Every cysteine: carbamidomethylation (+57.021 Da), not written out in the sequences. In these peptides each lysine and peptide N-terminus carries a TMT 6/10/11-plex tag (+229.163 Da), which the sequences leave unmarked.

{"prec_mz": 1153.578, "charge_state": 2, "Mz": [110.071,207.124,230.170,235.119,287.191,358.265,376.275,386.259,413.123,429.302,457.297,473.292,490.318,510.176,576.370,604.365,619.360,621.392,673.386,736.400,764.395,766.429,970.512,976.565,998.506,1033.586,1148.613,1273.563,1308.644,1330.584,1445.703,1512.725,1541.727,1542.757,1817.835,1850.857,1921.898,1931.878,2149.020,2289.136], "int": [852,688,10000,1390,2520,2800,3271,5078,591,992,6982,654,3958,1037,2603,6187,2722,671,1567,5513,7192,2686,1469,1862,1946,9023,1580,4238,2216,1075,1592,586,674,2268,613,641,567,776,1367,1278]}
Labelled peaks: 376.275 -> y1 +K; 490.318 -> y2 +N; 619.360 -> y3 +E; 766.429 -> y4 +F; 976.565 -> y6 +PL; 1033.586 -> y7 +G; 1148.613 -> y8 +D; 1308.644 -> y9 +C; 1445.703 -> y10 +H; 1542.757 -> y11 +P; 287.191 -> b1 +G; 386.259 -> b2 +V; 457.297 -> b3 +A; 604.365 -> b4 +F; 764.395 -> b5 +C; 998.506 -> b7 +PH; 1273.563 -> b9 +CD; 1330.584 -> b10 +G; 473.292 -> y2-17; 358.265 -> a2; 429.302 -> a3; 576.370 -> a4; 736.400 -> a5; 970.512 -> a7; 207.124 -> internal PH-28; 235.119 -> internal PH; 413.123 -> internal HCD; 510.176 -> internal PHCD; 110.071 -> imm H; 230.170 -> tag ion
Candidate: GVAFCPHCDGPLFENK
P(correct): 99%
Modified residues: only the fixed ones | Elemental formula: C97[13C]8H158N24[15N]2O28S2 | Calculated monoisotopic mass: 2305.1389 Da | Backbone bonds with an ion: 14 of 15 | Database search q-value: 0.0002 | Protein: Alkyl hydroperoxide reductase subunit F (ahpF, P66012) | Location: 331-346 | Measured neutral mass: 2305.141 Da | Order not shown by the fragments: P11-L12

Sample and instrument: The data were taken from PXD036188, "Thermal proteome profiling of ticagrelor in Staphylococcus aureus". Sample organism: Staphylococcus aureus. The sample: tmt mix: ticagrelor doses and temperatures (2D thermal proteome profiling). Enzyme: trypsin. Data were collected on Q Exactive.